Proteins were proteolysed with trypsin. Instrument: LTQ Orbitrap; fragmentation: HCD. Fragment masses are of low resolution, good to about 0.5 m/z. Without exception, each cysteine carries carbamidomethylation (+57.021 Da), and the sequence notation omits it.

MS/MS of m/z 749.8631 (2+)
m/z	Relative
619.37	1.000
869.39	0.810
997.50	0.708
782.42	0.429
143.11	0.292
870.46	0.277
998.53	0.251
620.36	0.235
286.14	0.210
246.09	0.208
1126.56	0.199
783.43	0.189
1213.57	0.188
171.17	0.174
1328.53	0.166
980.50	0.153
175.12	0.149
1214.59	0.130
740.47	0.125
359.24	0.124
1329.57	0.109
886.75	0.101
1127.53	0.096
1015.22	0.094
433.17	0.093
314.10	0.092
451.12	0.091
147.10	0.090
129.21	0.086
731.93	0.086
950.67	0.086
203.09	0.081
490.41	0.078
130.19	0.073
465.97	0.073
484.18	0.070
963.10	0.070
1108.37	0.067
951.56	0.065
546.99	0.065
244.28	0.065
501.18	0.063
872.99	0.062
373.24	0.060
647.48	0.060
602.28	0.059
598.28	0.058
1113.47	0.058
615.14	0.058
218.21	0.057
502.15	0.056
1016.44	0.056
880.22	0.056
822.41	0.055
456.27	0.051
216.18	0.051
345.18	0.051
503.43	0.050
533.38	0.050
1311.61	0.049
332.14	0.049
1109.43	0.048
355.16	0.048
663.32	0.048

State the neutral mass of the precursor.
Evaluating 2 × (m/z − 1.00728) gives 1497.712 Da.

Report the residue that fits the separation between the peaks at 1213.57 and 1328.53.
The observed gap, 114.96, agrees with the residue mass of aspartate (D), 115.03.

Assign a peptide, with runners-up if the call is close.
GLDSEQSYPYLAR, very strong

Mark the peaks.
a2 = 143.11 | b2 = 171.17 | y1 = 175.12 | y2 = 246.09 | b3 = 286.14 | a4 = 345.18 | b4-18 = 355.16 | y3 = 359.24 | b4 = 373.24 | b5-18 = 484.18 | y10-18^2 = 598.28 | y5 = 619.37 | y5 13C = 620.36 | y6 = 782.42 | y6 13C = 783.43 | y7 = 869.39 | y7 13C = 870.46 | b8 = 880.22 | y8-17 = 980.50 | y8 = 997.50 | y8 13C = 998.53 | y9 = 1126.56 | y9 13C = 1127.53 | y10 = 1213.57 | y10 13C = 1214.59 | y11-17 = 1311.61 | y11 = 1328.53 | y11 13C = 1329.57

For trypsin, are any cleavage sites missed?
Count: 0.

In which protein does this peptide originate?
Cathepsin Lb (ctslb, F1R7B3), residues 212 to 224 (shared; other genes: 8).

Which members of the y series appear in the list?
y1, y2, y3, y5, y6, y7, y8, y9, y10 and y11.